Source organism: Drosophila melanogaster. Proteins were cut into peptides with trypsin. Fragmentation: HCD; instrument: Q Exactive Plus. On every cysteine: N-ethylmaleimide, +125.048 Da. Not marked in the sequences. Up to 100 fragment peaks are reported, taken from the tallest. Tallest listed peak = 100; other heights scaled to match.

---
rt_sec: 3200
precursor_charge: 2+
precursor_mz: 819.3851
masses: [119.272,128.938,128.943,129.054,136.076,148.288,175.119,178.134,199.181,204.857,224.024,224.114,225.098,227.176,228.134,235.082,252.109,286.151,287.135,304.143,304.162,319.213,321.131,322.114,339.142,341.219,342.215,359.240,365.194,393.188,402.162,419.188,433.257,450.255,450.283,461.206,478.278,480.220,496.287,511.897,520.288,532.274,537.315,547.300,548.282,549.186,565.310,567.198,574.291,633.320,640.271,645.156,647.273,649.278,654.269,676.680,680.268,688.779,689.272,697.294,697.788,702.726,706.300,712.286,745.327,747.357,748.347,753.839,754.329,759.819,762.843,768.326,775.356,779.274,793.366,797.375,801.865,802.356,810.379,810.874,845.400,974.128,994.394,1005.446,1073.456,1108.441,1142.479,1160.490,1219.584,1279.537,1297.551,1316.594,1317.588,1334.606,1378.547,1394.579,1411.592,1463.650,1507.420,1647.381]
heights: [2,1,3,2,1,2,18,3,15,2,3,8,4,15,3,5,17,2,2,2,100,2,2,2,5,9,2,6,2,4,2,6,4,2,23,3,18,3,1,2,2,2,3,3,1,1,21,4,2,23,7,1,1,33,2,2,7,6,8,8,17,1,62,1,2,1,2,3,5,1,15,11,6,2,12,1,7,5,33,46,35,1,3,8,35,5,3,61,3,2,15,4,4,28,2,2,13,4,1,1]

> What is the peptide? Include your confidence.
1. IINHSCPDTIDER - 0.99

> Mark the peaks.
{"y1": 175.119, "a2": 199.181, "internal NH-CO": 224.114, "internal HS": 225.098, "b2": 227.176, "internal IN": 228.134, "internal NH": 252.109, "y2-H2O": 286.151, "y2-NH3": 287.135, "y2": 304.162, "internal NHS-H2O": 321.131, "internal NHS": 339.142, "b3": 341.219, "internal INH": 365.194, "y3-NH3": 402.162, "y3": 419.188, "a4": 450.283, "b4": 478.278, "y4": 532.274, "a5": 537.315, "b5-H2O": 547.300, "b5-NH3": 548.282, "b5": 565.310, "internal NHSC": 567.198, "y5": 633.320, "y10-H2O++": 640.271, "y10++": 649.278, "y11-H2O++": 697.294, "y11-NH3++": 697.788, "y11++": 706.300, "y6": 748.347, "y12-H2O++": 753.839, "y12-NH3++": 754.329, "y12++": 762.843, "b6-H2O": 775.356, "b6": 793.366, "parent-H2O++": 810.379, "parent-NH3++": 810.874, "y7": 845.400, "b8": 1005.446, "y8": 1073.456, "y9-H2O": 1142.479, "y9": 1160.490, "b10": 1219.584, "y10-H2O": 1279.537, "y10": 1297.551, "b11-H2O": 1316.594, "b11-NH3": 1317.588, "b11": 1334.606, "y11": 1411.592, "b12": 1463.650}

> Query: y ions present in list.
y1, y2, y3, y4, y5, y6, y7, y8, y9, y10, y11 and y12.